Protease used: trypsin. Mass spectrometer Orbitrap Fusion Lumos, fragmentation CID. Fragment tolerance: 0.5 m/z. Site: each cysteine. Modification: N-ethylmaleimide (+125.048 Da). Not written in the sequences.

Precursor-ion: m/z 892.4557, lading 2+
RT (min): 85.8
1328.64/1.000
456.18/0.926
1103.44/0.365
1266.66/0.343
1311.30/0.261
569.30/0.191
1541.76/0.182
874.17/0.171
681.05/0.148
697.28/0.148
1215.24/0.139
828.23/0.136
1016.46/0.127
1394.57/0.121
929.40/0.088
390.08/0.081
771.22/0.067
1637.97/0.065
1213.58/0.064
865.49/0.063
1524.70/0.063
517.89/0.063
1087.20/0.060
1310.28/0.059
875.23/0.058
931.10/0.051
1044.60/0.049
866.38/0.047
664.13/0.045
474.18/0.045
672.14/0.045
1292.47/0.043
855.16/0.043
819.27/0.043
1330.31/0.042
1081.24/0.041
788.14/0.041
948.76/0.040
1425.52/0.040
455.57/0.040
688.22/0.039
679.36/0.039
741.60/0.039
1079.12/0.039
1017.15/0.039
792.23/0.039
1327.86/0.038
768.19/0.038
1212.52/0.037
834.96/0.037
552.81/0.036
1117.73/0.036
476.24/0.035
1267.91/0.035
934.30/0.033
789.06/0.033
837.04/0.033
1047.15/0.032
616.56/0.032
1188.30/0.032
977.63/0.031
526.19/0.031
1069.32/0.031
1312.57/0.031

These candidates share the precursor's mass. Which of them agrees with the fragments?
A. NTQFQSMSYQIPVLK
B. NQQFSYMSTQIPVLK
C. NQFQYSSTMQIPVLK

Candidate C, NQFQYSSTMQIPVLK.

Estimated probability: 0.99
Assigned peaks: 456.18 is y4+; 569.30 is y5+; 697.28 is y6+; 828.23 is y7+; 929.40 is y8+; 1016.46 is y9+; 1103.44 is y10+; 1266.66 is y11+; 1394.57 is y12+; 1541.76 is y13+; 771.22 is y13++; 390.08 is b3+; 681.05 is b5+; 768.19 is b6+; 855.16 is b7+; 1087.20 is b9+; 1215.24 is b10+; 1328.64 is b11+; 1425.52 is b12+; 679.36 is y6-H2O+; 664.13 is b5-NH3+; 1069.32 is b9-H2O+; 1311.30 is b11-NH3+